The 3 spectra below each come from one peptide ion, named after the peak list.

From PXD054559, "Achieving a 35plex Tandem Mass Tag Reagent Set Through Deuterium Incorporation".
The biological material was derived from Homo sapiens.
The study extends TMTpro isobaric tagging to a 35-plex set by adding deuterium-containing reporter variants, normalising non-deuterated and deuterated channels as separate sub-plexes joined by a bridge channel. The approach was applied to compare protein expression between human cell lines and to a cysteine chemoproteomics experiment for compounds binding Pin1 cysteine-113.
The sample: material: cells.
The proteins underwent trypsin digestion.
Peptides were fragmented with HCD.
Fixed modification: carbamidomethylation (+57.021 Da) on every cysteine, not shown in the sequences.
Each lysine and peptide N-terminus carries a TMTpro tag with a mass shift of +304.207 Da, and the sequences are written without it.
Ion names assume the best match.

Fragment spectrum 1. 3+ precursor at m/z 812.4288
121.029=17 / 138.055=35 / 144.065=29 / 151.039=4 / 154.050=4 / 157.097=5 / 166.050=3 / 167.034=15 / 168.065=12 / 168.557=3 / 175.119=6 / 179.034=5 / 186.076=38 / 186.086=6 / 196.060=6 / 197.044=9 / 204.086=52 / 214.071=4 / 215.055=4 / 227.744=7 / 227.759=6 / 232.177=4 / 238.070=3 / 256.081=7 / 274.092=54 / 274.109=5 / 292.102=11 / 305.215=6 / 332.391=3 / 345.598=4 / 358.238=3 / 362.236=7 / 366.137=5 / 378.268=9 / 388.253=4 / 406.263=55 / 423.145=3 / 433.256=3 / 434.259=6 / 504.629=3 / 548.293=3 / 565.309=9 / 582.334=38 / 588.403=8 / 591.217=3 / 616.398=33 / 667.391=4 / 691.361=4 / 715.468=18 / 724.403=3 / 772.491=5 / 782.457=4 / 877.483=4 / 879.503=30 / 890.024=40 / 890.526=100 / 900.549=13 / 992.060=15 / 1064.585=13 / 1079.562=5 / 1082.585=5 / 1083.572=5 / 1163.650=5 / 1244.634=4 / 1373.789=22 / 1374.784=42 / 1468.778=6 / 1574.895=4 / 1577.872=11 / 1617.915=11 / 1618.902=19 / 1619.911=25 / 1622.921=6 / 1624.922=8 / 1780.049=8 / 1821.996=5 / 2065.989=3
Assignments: y1 +R = 175.119, y6 = 582.334, y8 +SI = 782.457, y9 +P = 879.503, y11 +GQ = 1064.585, y12 +V = 1163.650, y14 +PI = 1373.789, b1 +T = 406.263, b3 +PI = 616.398, b4 +V = 715.468, b5 +G = 772.491, b6 +Q = 900.549, y6-17 = 565.309, a1 = 378.268, a3 = 588.403, HexNAc fragment = 138.055, HexNAc fragment = 144.065, HexNAc-2H2O = 168.065, HexNAc-H2O = 186.076, HexNAc = 204.086, NeuAc-H2O = 274.092, NeuAc = 292.102, HexHexNAc = 366.137, Y0^2 = 890.024, internal VG = 157.097, internal GQ = 186.086, tag ion = 305.215
Peptide call: TPIVGQPSIPGGPVR and O-linked sugar of composition HexNAc1Hex1NeuAc1 (+656.228 Da), position not fixed by the fragments 90%

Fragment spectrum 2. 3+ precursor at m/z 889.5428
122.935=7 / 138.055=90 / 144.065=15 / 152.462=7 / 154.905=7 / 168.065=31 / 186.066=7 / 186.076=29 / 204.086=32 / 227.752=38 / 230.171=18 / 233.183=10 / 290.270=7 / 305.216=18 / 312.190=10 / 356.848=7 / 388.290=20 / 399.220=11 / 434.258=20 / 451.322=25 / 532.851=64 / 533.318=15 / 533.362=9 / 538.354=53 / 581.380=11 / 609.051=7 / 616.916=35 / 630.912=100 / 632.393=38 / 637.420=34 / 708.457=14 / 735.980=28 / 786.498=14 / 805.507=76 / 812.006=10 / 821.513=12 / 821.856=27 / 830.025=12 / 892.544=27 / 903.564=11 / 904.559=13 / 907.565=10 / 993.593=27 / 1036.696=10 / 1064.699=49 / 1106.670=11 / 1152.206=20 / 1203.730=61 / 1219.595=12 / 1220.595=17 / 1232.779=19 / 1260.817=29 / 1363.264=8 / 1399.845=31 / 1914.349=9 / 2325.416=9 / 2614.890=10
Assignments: y1 +K = 451.322, y2 +S = 538.354, y3 +V = 637.420, y4 +A = 708.457, y5 +P = 805.507, y6 +S = 892.544, y7 +T = 993.593, y8 +I = 1106.670, y9 +P = 1203.730, y11 +PV = 1399.845, b1 +E = 434.258, b2 +V = 533.318, b3 +V = 632.393, b4 +K = 1064.699, b4^2 = 532.851, b5^2 +P = 581.380, b6 +V = 1260.817, b6^2 = 630.912, b8^2 +PI = 735.980, b9^2 +T = 786.498, b10^2 +S = 830.025, y12-18^2 = 907.565, b10-17^2 = 821.513, a4 = 1036.696, HexNAc fragment = 138.055, HexNAc fragment = 144.065, HexNAc-2H2O = 168.065, HexNAc-H2O = 186.076, HexNAc = 204.086, Y0^3 = 821.856, internal PIT = 312.190, tag ion = 305.216
Peptide call: EVVKPVPITSPAVSK plus O-linked sugar of composition HexNAc1 (+203.079 Da), site not determined 90%

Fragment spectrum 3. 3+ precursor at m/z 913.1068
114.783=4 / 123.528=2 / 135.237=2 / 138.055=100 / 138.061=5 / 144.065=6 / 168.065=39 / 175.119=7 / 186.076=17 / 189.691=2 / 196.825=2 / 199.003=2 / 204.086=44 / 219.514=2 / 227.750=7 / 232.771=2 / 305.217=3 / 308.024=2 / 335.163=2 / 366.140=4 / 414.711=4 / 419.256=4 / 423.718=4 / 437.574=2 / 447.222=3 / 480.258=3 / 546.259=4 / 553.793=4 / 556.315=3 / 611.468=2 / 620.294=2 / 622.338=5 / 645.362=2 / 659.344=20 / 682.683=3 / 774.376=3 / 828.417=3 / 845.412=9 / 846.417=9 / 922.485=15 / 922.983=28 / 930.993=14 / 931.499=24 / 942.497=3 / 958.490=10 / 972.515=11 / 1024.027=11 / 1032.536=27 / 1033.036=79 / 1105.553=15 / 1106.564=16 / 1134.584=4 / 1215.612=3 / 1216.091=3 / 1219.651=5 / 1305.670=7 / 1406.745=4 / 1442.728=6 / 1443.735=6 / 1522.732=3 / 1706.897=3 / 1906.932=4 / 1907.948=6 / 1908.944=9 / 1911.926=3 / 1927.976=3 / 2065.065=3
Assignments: y1 +R = 175.119, y4 +NQE = 546.259, y5 +I = 659.344, y6 +D = 774.376, y7 +A = 845.412, y8 +L = 958.490, y9 +F = 1105.553, y11 +SI = 1305.670, y12 +H = 1442.728, b1 +N = 419.256, b2 +H = 556.315, HexNAc fragment = 138.055, HexNAc fragment = 144.065, HexNAc-2H2O = 168.065, HexNAc-H2O = 186.076, HexNAc = 204.086, HexHexNAc = 366.140, Y0^2 = 930.993, Y1^2 = 1032.536, internal FLAD = 447.222, y7 13C = 846.417, Y0^2 13C = 931.499, y9 13C = 1106.564, y12 13C = 1443.735
Peptide call: N(HexNAc2Hex2Fuc1)HSIFLADINQER 90%
Backbone bonds with an ion: 9 of 12; From protein: Palmitoyl-protein thioesterase 1 (PPT1, P50897); Protein's organism: Homo sapiens